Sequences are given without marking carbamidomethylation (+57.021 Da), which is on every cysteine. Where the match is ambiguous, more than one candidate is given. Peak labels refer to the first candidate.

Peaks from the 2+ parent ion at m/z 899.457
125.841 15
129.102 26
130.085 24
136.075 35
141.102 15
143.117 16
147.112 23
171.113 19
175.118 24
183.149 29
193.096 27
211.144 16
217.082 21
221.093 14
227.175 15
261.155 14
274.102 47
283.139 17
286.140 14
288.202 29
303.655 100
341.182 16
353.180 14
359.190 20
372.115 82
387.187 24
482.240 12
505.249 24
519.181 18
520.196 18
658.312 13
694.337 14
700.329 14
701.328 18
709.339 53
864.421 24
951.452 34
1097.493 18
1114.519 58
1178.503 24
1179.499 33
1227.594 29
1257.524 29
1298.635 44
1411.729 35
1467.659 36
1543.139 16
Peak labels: none made
ID: unidentified
Observed mass: 1796.899 Da

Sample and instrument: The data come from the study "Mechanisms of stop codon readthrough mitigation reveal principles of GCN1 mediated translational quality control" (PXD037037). Organisms in this study: Caenorhabditis elegans and Homo sapiens. enzyme=trypsin. Recorded with HCD fragmentation (instrument: Q Exactive HF).